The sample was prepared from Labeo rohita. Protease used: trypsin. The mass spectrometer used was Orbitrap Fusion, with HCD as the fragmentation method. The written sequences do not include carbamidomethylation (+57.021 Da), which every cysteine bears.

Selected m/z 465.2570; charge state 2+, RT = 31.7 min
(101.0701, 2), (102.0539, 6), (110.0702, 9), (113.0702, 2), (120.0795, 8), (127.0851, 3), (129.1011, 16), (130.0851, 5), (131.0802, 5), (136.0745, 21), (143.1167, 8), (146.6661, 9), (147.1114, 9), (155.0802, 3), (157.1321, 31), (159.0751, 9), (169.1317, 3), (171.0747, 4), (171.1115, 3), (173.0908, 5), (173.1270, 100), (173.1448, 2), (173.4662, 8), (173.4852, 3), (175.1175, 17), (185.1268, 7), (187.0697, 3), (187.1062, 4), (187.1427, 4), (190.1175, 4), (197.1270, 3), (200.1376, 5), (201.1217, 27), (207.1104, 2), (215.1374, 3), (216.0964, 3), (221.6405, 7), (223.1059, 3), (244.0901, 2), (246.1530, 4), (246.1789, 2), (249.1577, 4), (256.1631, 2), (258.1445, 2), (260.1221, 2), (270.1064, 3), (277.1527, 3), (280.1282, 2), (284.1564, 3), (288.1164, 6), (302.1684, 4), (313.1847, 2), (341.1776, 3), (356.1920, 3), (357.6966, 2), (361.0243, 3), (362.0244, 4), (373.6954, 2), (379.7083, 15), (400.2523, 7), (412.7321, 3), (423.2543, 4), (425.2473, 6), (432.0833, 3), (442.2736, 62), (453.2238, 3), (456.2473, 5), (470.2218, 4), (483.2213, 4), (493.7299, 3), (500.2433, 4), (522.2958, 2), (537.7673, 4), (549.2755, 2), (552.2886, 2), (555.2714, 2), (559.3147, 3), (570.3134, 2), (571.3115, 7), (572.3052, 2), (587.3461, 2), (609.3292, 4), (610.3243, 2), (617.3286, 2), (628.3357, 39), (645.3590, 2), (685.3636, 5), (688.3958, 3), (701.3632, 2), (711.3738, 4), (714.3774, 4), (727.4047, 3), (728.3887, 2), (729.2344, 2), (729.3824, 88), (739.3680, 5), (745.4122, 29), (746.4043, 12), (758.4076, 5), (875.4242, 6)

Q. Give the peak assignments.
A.
102.0539,imm E
131.0802,int TG-CO
143.1167,int VA-CO
159.0751,int TG
169.1317,int PV-CO
171.1115,int VA
173.1270,a2
175.1175,y1
187.0697,int GE
187.1427,int LT-CO
197.1270,int PV
201.1217,b2
215.1374,int LT
221.6405,y4^2
246.1530,y2
270.1064,int TGE-H2O
277.1527,y5-H2O^2
284.1564,b3-H2O
288.1164,int TGE
302.1684,b3
341.1776,b4-H2O
356.1920,y7-H2O^2
412.7321,y8-H2O^2
425.2473,y4-NH3
442.2736,y4
456.2473,precursor-H2O^2
470.2218,b5-H2O
571.3115,y5
610.3243,y6-H2O
628.3357,y6
711.3738,y7-H2O
729.3824,y7

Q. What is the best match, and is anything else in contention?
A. SLTGEPVAR
Chance of being right: 0.90
Alternatives: SITGEPAVR, 0.10

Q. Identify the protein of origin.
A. Copine-1 (H4Q32_023384, A0ABQ8MAD7), residues 1480 to 1488.

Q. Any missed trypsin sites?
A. There are none.

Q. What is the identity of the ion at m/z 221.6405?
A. m/z 221.6405 is assigned as y4^2, that is, the last 4 residues (PVAR), charge 2+.